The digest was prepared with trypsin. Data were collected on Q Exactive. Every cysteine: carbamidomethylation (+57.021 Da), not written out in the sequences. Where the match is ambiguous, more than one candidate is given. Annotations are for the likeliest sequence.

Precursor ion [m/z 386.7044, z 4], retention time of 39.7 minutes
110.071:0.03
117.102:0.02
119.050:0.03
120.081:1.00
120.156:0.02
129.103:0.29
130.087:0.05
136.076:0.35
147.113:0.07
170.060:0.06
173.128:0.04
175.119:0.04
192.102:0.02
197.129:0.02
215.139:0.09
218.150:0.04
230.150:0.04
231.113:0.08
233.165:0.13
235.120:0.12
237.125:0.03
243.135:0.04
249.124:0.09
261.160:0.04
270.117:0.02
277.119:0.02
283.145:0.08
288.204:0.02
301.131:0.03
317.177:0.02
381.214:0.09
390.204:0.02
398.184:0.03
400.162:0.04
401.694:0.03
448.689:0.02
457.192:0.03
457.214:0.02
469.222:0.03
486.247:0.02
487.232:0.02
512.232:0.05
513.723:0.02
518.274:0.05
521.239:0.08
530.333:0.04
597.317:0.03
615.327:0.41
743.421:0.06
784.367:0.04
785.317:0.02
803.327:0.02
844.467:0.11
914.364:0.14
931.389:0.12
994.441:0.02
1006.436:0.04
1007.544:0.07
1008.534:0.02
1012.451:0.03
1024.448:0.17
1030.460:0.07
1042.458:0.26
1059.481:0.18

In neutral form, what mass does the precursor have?
Neutral mass: 1542.788 Da; formula: (m/z − 1.00728) × 4.

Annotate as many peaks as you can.
y1 +K: 147.113
y2 +A: 218.150
y3 +Y: 381.214
y4 +H: 518.274
y5 +P: 615.327
y6 +K: 743.421
y7 +T: 844.467
b2 +FL: 261.160
b3 +E: 390.204
y1-H2O: 129.103
y1-NH3: 130.087
a2: 233.165
int LE-CO: 215.139
int TK: 230.150
int PH: 235.120
int LE: 243.135
int EF-CO: 249.124
int EF: 277.119
int HY: 301.131
int PHY: 398.184
int PHYA: 469.222
H immonium: 110.071
F immonium: 120.081
Y immonium: 136.076

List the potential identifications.
FLEFYTKPHYAK (99%)